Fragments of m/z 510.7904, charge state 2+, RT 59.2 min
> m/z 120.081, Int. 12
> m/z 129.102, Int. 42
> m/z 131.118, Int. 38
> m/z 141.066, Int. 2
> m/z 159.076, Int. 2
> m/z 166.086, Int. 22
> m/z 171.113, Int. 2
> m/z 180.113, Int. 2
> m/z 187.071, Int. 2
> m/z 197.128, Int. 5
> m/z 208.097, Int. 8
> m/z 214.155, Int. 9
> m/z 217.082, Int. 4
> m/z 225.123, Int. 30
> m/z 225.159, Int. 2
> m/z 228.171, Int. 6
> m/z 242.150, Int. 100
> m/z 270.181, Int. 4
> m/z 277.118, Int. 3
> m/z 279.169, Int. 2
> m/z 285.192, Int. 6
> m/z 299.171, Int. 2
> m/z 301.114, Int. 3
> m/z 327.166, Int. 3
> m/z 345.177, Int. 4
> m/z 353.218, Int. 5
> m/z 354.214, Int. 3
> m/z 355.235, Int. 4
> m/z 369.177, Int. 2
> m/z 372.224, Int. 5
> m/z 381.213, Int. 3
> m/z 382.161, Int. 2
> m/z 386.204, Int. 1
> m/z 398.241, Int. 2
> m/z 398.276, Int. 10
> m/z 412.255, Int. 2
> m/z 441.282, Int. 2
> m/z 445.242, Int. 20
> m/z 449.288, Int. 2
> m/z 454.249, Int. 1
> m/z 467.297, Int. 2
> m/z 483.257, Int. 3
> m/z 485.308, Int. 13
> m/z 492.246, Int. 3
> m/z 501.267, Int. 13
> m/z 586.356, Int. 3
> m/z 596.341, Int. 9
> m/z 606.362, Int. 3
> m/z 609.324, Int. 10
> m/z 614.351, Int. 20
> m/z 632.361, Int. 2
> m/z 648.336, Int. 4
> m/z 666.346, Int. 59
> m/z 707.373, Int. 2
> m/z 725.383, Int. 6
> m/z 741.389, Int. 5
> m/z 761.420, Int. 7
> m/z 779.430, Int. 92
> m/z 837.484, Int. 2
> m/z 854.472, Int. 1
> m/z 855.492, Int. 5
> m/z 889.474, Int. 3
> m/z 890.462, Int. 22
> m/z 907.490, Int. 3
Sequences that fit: {"LQIGVKSEF": "99%"}
Formula: C47H77N11O14
Theoretical neutral mass: 1019.5651 Da
Error: +1.1 ppm
Intensity explained: 69%
Bonds covered: 6 of 8
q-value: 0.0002
Species: Homo sapiens
Stretches of unproven order: V5-K6, S7-E8
Ions assigned:
120.081	imm. F
166.086	y1
171.113	IG internal
214.155	a2
217.082	SE internal
225.123	b2-NH3
228.171	VK internal
242.150	b2
270.181	IGV internal
277.118	y2-H2O
285.192	GVK internal
299.171	QIG internal
327.166	KSE-H2O internal
345.177	KSE internal
355.235	b3
372.224	GVKS internal
381.213	y7-H2O++
382.161	y3
398.241	QIGV internal
398.276	IGVK internal
412.255	b4
445.242	y8-H2O++
454.249	y8++
492.246	y4-H2O
609.324	y5
648.336	y6-H2O
666.346	y6
761.420	y7-H2O
779.430	y7
837.484	b8-H2O
855.492	b8
889.474	y8-H2O
890.462	y8-NH3
907.490	y8
Looks chimeric with: ADNIKAQLF, 2+, precursor 510.28. Ions: b2 187.071, y2 279.169, b3 301.114, y5 606.362, b7 741.389, b8 854.472

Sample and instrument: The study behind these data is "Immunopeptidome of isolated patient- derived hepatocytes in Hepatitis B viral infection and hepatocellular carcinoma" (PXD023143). The sample was obtained from Homo sapiens. HLA-I immunoprecipitation from isolated hepatocytes; peptides eluted with 0.15% TFA, 10 kDa filtered, C18/HLB desalted; nanoLC (50 cm C18, 2 h gradient) on Orbitrap Fusion Lumos, positive mode, DDA with HCD fragmentation. Conditions of this sample: extract: HLA-I bound peptides (immunoprecipitation). These peptides were analyzed without prior protease digestion. Measured on Orbitrap Fusion Lumos (HCD).